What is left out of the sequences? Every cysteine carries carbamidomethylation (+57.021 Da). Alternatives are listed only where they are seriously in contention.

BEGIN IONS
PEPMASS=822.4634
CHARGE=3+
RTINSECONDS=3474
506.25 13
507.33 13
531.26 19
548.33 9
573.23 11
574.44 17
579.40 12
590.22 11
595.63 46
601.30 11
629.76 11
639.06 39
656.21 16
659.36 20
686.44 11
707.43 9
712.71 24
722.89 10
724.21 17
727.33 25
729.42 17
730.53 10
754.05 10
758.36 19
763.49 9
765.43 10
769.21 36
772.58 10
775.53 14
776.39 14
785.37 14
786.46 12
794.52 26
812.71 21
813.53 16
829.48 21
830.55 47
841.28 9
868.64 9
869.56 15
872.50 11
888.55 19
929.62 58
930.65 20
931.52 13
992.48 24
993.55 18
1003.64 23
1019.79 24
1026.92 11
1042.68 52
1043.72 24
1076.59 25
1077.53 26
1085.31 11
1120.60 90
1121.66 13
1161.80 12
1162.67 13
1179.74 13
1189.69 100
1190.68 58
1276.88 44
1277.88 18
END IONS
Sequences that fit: {"RVELTQYEGIPHLVTPIITSAK": "strong"}
PTMs: none | Elemental formula: C112H185N29O33 | Monoisotopic mass: 2464.3690 Da | Share of listed intensity explained: 47% | Measured neutral mass: 2464.368 Da
Labelled peaks: y7 = 729.42, y8 = 830.55, y9 = 929.62, y10 = 1042.68, y11 = 1179.74, y12 = 1276.88, y12++ = 639.06, y14++ = 724.21, b9 = 1076.59, b10 = 1189.69, b10++ = 595.63, b12++ = 712.71, b13++ = 769.21, b7-H2O = 872.50, y7 isotope = 730.53, y9 isotope = 930.65, y10 isotope = 1043.72, b10 isotope = 1190.68, y12 isotope = 1277.88

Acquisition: The biological material was derived from Cutibacterium granulosum DSM 20700. Proteolytic enzyme: trypsin. The instrument in this experiment was Orbitrap Fusion Lumos; ions were fragmented by CID. Expect fragment mass errors of up to 0.5 m/z.